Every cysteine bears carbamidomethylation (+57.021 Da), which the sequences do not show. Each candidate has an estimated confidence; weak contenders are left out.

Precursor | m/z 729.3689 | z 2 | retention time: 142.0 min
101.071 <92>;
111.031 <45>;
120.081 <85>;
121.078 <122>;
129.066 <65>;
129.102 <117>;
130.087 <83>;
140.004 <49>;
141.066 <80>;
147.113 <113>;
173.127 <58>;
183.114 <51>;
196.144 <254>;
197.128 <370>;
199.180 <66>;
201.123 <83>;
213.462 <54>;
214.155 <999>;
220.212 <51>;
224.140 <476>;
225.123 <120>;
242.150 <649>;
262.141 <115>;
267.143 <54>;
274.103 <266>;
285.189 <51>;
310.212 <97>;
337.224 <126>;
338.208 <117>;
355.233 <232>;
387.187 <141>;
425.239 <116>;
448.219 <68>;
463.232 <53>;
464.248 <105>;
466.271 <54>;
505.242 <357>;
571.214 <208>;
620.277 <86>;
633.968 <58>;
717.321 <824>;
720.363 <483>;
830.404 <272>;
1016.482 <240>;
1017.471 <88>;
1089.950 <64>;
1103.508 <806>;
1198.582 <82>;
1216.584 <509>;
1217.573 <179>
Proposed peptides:
1. QLISGELPDGWDK - near certain, 99%
Mods: none
Calculated mass: 1456.7198 Da
Mass error: +2.4 ppm
Intensity explained: 76%
Bonds covered: 8 of 12
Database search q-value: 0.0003
Species: Physcomitrium patens
Order not shown by the fragments: Q1-L2, S4-E6, P8-D9
Peak identities: 147.113 = y1, 262.141 = y2, 448.219 = y3, 505.242 = y4, 717.321 = y6, 830.404 = y7, 1103.508 = y10, 1216.584 = y11, 242.150 = b2, 355.233 = b3, 129.102 = y1-H2O, 130.087 = y1-NH3, 1198.582 = y11-H2O, 224.140 = b2-H2O, 225.123 = b2-NH3, 337.224 = b3-H2O, 338.208 = b3-NH3, 425.239 = b4-NH3, 101.071 = a1, 214.155 = a2, 720.363 = prec-H2O 2+, 173.127 = internal-IS-CO, 183.114 = internal-IS-H2O, 201.123 = internal-IS, 274.103 = internal-SGE, 387.187 = internal-ISGE, 571.214 = internal-PDGWD

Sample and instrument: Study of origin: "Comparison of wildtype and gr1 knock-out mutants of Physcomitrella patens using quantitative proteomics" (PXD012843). The sample was taken from Physcomitrium patens. Conditions of this sample: material: protonema; treatment: high light; time: 1 h; mixed genotypes: wild type background (plastid roGFP2 sensor line) and gr1 knockout. The proteins underwent trypsin digestion. Acquisition details: instrument Q Exactive, fragmentation HCD.